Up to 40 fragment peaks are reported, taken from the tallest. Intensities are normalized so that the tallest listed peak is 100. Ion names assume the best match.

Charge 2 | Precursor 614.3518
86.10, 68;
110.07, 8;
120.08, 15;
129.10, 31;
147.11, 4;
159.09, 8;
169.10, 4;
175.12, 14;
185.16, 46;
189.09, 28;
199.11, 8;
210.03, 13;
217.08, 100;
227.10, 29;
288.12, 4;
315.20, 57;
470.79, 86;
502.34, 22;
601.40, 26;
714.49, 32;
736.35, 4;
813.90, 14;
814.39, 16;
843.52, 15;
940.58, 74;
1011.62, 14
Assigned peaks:
  175.12 y1
  502.34 y4
  601.40 y5
  714.49 y6
  843.52 y7
  940.58 y8
  470.79 y8^2
  1011.62 y9
  217.08 b2
  288.12 b3
  189.09 a2
  169.10 internal AP
  199.11 internal PE-CO
  227.10 internal PE
  86.10 Imm-L/I
Match: SEAPELVLTLR
Chance of being right: 0.99
Monoisotopic mass: 1226.6871 Da
Precursor mass error: +1.6 ppm
Bond coverage: 7 of 10
Neutral mass: 1226.689 Da

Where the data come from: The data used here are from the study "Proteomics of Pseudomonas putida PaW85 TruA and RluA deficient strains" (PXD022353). Species: Pseudomonas putida KT2440. Recorded for this sample: strain: PaW85 (KT2440 isogenic); material: whole cells; genotype: truA deletion; medium: M9 glucose + casamino acids; time: mid-log phase. Protease used: trypsin. Mass spectrometer used: LTQ Orbitrap XL.